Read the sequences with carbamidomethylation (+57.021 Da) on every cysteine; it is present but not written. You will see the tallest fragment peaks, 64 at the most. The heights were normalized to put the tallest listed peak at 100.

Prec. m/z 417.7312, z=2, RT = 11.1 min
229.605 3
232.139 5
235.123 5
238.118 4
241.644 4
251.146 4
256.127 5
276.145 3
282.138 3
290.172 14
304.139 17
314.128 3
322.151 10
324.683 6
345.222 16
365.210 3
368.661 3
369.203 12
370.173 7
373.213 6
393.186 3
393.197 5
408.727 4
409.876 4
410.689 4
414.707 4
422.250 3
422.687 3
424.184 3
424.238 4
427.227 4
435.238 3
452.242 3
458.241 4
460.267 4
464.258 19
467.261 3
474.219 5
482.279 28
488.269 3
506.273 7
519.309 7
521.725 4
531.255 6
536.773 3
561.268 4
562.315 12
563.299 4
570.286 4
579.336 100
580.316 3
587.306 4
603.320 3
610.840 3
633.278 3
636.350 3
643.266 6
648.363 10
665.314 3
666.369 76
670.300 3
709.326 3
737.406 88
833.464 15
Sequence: PASPHIGR 0.99
Theoretical neutral mass: 833.4508 Da
Explained intensity: 64%
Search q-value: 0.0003
Precursor neutral mass: 833.448 Da
What each peak is: {"579.336": "y5", "737.406": "y7", "666.369": "y6", "482.279": "y4", "304.139": "internal SPH-H2O", "345.222": "y3", "290.172": "y5++", "369.203": "y7++", "322.151": "internal SPH", "324.683": "y6-H2O++", "256.127": "b3", "232.139": "y2", "241.644": "y4++", "238.118": "b3-H2O", "408.727": "precursor-H2O++", "251.146": "internal HI", "393.186": "internal ASPH", "603.320": "b6"}

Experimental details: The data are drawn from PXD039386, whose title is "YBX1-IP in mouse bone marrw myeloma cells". The sample is from Mus musculus. The sample: material: bone marrow myeloma cells; treatment: immunoprecipitation with anti-YBX1 antibody; extract: YBX1 immunoprecipitate, in-gel trypsin digest. Protease for the digest: trypsin. Acquired on Q Exactive HF with CID.